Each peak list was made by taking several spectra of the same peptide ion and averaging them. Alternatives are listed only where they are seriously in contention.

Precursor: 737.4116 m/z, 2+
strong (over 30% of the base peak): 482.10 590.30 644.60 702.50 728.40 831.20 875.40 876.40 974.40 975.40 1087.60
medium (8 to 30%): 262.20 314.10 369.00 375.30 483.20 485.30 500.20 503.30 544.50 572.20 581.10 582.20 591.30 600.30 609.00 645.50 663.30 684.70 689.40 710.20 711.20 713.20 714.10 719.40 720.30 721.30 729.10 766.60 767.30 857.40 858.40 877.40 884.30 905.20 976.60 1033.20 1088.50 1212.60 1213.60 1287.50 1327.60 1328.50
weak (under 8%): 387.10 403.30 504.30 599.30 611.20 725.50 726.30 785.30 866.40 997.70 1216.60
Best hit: SVAELVEGVSKLDK (confidence 0.99)
Modifications: none
Chemical formula: C64H112N16O23
Calculated mass: 1472.8086 Da
Intensity explained: 67%
Cleavages seen: 11 of 13
From protein: Bifunctional (p)ppGpp synthase/hydrolase SpoT (spoT, P0AG24)
Location: 92-105
Organism: Escherichia coli
Order not fixed by the main ion series: S1-V2, E7-G8
Interpreted peaks:
262.20: y_2
369.00: b_4-H2O
375.30: y_3
387.10: b_4
482.10: b_5-H2O
483.20: b_5-H2O iso1
485.30: y_4-H2O
500.20: b_5
503.30: y_4
544.50: y_10^2+
572.20: y_5-H2O
581.10: b_6-H2O
582.20: b_6-H2O iso1
590.30: y_5
591.30: y_5 iso1
599.30: b_6
609.00: y_11^2+
644.60: y_12^2+
689.40: y_6
710.20: b_7-H2O
767.30: b_8-H2O
785.30: b_8
857.40: y_8-H2O
858.40: y_8-H2O iso1
866.40: b_9-H2O
875.40: y_8
876.40: y_8 iso1
884.30: b_9
974.40: y_9
975.40: y_9 iso1
1087.60: y_10
1088.50: y_10 iso1
1212.60: b_12
1213.60: b_12 iso1
1216.60: y_11
1287.50: y_12
1327.60: b_13
1328.50: b_13 iso1

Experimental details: Taxonomy: Escherichia coli. Fragmentation by CID. MS2 resolution: low (0.5 m/z tolerance).